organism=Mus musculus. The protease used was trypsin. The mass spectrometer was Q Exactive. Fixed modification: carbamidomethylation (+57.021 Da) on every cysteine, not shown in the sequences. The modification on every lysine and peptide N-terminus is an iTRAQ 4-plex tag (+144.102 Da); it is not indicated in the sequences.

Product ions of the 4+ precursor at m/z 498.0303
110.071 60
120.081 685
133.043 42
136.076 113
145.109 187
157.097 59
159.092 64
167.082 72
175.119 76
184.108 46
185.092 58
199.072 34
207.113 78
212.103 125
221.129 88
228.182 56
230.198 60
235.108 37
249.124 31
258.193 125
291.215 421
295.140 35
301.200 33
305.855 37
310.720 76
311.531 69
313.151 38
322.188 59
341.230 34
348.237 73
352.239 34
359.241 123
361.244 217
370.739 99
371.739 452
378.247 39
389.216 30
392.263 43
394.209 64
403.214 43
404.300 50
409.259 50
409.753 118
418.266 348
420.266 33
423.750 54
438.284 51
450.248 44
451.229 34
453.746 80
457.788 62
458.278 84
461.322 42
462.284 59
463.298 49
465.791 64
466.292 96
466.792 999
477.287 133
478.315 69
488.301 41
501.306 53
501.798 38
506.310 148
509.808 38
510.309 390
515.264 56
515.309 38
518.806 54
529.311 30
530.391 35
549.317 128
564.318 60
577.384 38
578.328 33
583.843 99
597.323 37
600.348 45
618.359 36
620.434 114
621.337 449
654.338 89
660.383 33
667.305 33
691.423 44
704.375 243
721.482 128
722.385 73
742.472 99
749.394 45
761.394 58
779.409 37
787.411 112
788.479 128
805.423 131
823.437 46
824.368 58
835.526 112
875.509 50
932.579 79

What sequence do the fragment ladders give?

Precursor m/z = 498.0303, charge = 4+, neutral mass = 1988.092 Da.

With water plus a proton (19.018) as the starting point, the y ladder from the C-terminus reads:
y1 291.215: +272.197 = K(+144.10)
y3 620.434: +329.219 = a gap that fits G + K(+144.10) (order open)
y4 721.482: +101.048 = T
y5 835.526: +114.044 = N
y6 932.579: +97.053 = P
Step from the last y ion to MH+: 1056.52 = residues left unassigned

b ladder, starting at 1.007 for a proton, read from the N-terminus:
b1 258.193: +257.186 = L/I with the terminal +144.10
b2 359.241: +101.048 = T
b3 506.310: +147.069 = F
b4 621.337: +115.027 = D
b5 722.385: +101.048 = T
b6 823.437: +101.052 = T

b 823.437 plus y 932.579 differs from the neutral mass plus two protons by 234.09 = a gap that fits A + Y, or F + S (order open)

What the steps support is LTFDTT<234.09>PNT<329.219>K; they leave the rest open. Any L could be I.

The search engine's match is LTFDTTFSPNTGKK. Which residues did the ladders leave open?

234.09 = FS (calculated 234.100)
329.219 = GK[iTRAQ4plex] (calculated 329.218)
Calculated mass 1988.094 Da; observed 1988.092 Da.

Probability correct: 99%
Ion assignments:
120.081  imm. F
145.109  whole tag
157.097  SP-28 internal
167.082  SP-18 internal
184.108  PN-28 internal
185.092  SP internal
207.113  FS-28 internal
212.103  PN internal
221.129  TF-28 internal
230.198  a1
235.108  FS internal
249.124  TF internal
258.193  b1
291.215  y1
295.140  PNT-18 internal
310.720  y3(2+)
311.531  y6(3+)
313.151  PNT internal
341.230  b2-18
352.239  y4-18(2+)
359.241  b2
361.244  y4(2+)
409.259  y5-18(2+)
409.753  y5-17(2+)
418.266  y5(2+)
457.788  y6-18(2+)
458.278  y6-17(2+)
466.792  y6(2+)
478.315  a3
488.301  b3-18
501.306  y7-18(2+)
501.798  y7-17(2+)
506.310  b3
510.309  y7(2+)
583.843  y8(2+)
620.434  y3
621.337  b4
704.375  b5-18
721.482  y4
722.385  b5
805.423  b6-18
823.437  b6
835.526  y5
932.579  y6